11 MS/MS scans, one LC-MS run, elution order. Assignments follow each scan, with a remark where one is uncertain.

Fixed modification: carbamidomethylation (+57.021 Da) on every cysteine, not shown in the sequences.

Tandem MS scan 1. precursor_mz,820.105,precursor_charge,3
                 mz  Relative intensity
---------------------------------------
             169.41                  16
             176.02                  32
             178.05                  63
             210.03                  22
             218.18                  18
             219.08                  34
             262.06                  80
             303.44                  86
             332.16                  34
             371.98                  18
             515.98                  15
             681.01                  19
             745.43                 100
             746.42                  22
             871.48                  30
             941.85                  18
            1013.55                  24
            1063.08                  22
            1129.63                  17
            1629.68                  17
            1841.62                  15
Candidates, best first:
#1 SMIVANVKGNAGGQQQKPSVSTVR via the M+2 peak, probability 90%
Mods: none
Elemental formula: C102H178N34O34S
Matched intensity: 37%
Backbone bonds with an ion: 6 of 23
Taxon: Drosophila virilis
Order not fixed by the main ion series: S1-M2, A5-V7, K8-Q14, Q15-K17, P18-R24
Fragment assignments:
745.43: y7
219.08: b2
332.16: b3
871.48: y17^2
1013.55: y20^2
1063.08: y21^2
1129.63: y10

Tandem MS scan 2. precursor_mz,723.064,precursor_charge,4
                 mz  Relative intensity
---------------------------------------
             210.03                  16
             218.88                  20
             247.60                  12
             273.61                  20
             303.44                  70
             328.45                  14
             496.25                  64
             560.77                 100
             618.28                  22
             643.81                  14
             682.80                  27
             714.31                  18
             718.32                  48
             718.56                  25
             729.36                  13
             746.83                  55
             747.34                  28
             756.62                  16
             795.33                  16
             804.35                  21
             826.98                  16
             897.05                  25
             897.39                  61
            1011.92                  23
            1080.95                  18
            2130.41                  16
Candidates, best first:
#1 QATSNLNHDN(+0.98)WDQEDEPEERGTFR, probability 25%
#2 QATSN(+0.98)LNHDNWDQEDEPEERGTFR, probability 25%
#3 QATSNLN(+0.98)HDNWDQEDEPEERGTFR, probability 20%
#4 Q(+0.98)ATSNLNHDNWDQEDEPEERGTFR, probability 15%
#5 other, probability 15%
Taxon: Drosophila virilis
Fragment assignments (first sequence):
560.77: y9^2
496.25: y8^2
897.39: y14^2
746.83: y12^2
682.80: y11^2
718.56: precursor-H2O^4
618.28: y10^2
804.35: y13^2
1080.95: y17^2
795.33: y13-H2O^2
729.36: b7

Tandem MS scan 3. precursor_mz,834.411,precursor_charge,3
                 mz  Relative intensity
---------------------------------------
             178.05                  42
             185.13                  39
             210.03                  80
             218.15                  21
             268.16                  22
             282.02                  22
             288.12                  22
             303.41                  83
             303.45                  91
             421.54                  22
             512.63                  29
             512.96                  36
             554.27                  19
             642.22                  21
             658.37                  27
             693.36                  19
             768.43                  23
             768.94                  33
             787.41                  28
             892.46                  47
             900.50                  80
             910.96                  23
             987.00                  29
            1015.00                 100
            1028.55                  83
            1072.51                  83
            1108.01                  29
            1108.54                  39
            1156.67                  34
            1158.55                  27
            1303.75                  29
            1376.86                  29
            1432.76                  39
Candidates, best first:
#1 IATADGGMSTYEFKQLEQQNIR via the M+1 peak, probability 90%
Mods: none
Elemental formula: C107H170N30O37S
Matched intensity: 46%
Backbone bonds with an ion: 10 of 21
Taxon: Drosophila virilis
Order not fixed by the main ion series: I1-A2, G6-M8, S9-Y11, E12-K14, Q18-R22
Fragment assignments:
1015.00: y17^2
1028.55: y8
1072.51: y18^2
900.50: y7
892.46: y14^2
185.13: b2
1432.76: y11
1108.01: y19^2
787.41: y6
1158.55: y20^2
658.37: y5
268.16: b3-H2O
288.12: internal-TAD

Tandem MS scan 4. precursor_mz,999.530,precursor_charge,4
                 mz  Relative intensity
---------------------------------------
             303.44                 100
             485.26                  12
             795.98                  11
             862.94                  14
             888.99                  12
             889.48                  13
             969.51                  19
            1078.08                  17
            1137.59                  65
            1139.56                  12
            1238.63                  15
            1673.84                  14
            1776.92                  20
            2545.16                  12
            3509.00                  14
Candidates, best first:
#1 LKKSPMQTGSNTNLIYPPIAQTSATITPAPSPTNAASPK via the M+1 peak, probability 60%
#2 other, probability 40%
Fragment assignments:
1137.59: y12
1776.92: b16
969.51: y10
1078.08: b20^2
1238.63: y13
485.26: y10^2

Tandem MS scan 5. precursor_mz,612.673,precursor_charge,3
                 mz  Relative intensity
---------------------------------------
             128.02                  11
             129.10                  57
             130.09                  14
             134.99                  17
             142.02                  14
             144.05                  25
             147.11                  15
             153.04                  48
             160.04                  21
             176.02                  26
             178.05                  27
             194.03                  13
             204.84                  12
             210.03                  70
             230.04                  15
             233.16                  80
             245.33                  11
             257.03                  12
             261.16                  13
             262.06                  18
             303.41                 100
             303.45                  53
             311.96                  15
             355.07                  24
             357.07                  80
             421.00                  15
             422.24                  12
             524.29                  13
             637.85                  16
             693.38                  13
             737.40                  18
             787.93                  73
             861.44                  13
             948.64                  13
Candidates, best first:
#1 LFTAQNIMRPQIQFK via the M+1 peak, probability 90%
Mods: none
Elemental formula: C84H135N23O21S
Matched intensity: 33%
Backbone bonds with an ion: 6 of 14
Taxon: Drosophila virilis
Order not fixed by the main ion series: L1-F2, A4-Q5, N6-I7, M8-I12, Q13-F14
Fragment assignments:
233.16: a2
787.93: y13^2
129.10: y1-H2O
737.40: y12^2
637.85: y10^2
147.11: y1
130.09: y1-NH3
524.29: y8^2
693.38: y11-NH3^2
261.16: b2
422.24: y3

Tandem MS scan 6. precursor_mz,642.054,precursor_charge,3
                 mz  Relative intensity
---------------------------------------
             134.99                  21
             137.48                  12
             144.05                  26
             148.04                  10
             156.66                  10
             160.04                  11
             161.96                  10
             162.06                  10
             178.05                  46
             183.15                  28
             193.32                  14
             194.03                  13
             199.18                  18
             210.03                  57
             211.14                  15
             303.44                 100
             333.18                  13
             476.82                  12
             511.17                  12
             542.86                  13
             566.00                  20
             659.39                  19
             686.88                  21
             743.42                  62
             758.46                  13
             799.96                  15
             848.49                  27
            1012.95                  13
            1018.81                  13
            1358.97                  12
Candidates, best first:
#1 LIPLLGNSEVKVQTAALR via the M+2 peak, probability 90%
Mods: none
Elemental formula: C86H152N24O25
Matched intensity: 29%
Backbone bonds with an ion: 6 of 17
Taxon: Drosophila virilis
Order not fixed by the main ion series: G6-K11, Q13-R18
Fragment assignments:
743.42: y14^2
848.49: y16^2
686.88: y13^2
566.00: y16^3
659.39: y6
199.18: a2
799.96: y15^2
758.46: y7

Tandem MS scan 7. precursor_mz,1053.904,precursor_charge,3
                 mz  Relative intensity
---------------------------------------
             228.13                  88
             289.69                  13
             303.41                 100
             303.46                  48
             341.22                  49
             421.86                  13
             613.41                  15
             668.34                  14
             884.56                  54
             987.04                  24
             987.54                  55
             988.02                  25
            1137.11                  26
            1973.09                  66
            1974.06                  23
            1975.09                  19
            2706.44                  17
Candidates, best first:
#1 NIIFTNAINGQPATIQYQTADGTILKQPK via the M+1 peak, probability 35%
#2 NIIFTNAIN(+0.98)GQPATIQYQTADGTILKQPK, probability 20%
#3 other, probability 45%
Fragment assignments (first sequence):
228.13: b2
1973.09: y18
987.54: y18^2 13C
884.56: y8
341.22: b3
987.04: y18^2
613.41: y5

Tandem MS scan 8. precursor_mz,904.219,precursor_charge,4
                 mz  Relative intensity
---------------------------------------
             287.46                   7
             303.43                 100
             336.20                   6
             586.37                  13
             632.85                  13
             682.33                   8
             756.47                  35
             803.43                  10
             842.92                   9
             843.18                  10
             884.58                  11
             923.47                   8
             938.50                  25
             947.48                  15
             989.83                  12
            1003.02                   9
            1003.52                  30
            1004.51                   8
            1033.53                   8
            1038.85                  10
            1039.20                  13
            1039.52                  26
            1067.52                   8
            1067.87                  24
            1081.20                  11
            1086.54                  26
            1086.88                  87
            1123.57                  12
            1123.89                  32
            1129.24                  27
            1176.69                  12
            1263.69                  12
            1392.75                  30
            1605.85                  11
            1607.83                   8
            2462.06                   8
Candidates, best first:
#1 LLQGSFQASRENYLEGNVNVESYEKGILIQGR via the M+2 peak, probability 85%
#2 other, probability 15%
Mods: none
Elemental formula: C158H251N45O52
Matched intensity: 38%
Backbone bonds with an ion: 12 of 31
Taxon: Drosophila virilis
Order not fixed by the main ion series: S5-L14, G16-V18, N19-V20, Y23-E24, G26-I27, L28-R32
Fragment assignments:
756.47: y7
1003.52: y18^2 13C
1392.75: y12
1129.24: y30^3
1086.54: y29^3
938.50: y17^2
586.37: y5
1176.69: y10
1263.69: y11
884.58: y8
1605.85: y14
803.43: y14^2
1003.02: y18^2
1067.52: y28^3
1607.83: b14

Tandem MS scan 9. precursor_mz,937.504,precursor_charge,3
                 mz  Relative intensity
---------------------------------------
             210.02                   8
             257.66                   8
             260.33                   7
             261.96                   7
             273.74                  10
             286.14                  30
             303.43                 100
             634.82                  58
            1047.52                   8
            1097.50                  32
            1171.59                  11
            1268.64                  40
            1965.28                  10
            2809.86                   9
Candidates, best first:
#1 GIDVPDIKLVVQYTPPQTTADFVHR via the M+1 peak, probability 60%
#2 other, probability 40%
Fragment assignments:
634.82: y11^2
1268.64: y11
286.14: b3
1171.59: y10

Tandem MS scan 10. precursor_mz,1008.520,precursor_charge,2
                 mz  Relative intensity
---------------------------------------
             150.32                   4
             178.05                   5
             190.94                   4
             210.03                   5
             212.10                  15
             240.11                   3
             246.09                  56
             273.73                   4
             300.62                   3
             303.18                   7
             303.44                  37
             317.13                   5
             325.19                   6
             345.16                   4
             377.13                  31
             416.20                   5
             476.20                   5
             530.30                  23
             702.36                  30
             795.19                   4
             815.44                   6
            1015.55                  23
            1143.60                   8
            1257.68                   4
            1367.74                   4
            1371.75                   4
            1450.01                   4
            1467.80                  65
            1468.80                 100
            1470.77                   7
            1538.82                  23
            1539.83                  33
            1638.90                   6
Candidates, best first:
#1 MNMVAPNLQSLIGDQVGAR via the M+2 peak, probability 98%
Mods: none
Elemental formula: C84H144N26O27S2
Matched intensity: 81%
Backbone bonds with an ion: 10 of 18
Taxon: Drosophila virilis
Order not fixed by the main ion series: M1-N2, P6-L8, S10-L11, G13-D14, Q15-V16, G17-R19
Fragment assignments:
1468.80: y14 13C
1467.80: y14
246.09: b2
1539.83: y15 13C
377.13: b3
702.36: y7
1538.82: y15
1015.55: y10
530.30: y5
212.10: internal-PN
1143.60: y11
303.18: y3
815.44: y8
325.19: internal-PNL
476.20: b4
416.20: internal-NMVA
345.16: internal-NMV

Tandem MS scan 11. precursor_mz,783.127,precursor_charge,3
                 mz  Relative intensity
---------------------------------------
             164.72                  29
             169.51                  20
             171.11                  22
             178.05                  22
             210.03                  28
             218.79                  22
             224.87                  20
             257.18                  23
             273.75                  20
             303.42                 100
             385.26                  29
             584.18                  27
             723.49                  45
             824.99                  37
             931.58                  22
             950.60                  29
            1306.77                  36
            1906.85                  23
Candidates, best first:
#1 GIAGANTLELVDQLNLPIKPIR via the M+2 peak, probability 90%
Mods: none
Elemental formula: C105H181N29O31
Matched intensity: 33%
Backbone bonds with an ion: 6 of 21
Taxon: Drosophila virilis
Order not fixed by the main ion series: G1-I2, A3-V11, D12-L14, N15-L16, P17-I18, P20-R22
Fragment assignments:
723.49: y6
1306.77: y11
950.60: y8
385.26: y3
257.18: y4^2
171.11: b2

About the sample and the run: Sample source (organism): Drosophila virilis. Conditions of this sample: treatment: FLAG pull-down of MSL2vir-FLAG; extract: anti-FLAG affinity purification, on-bead tryptic digest. The proteins underwent trypsin digestion. MS instrument: Q Exactive HF | fragmentation: HCD.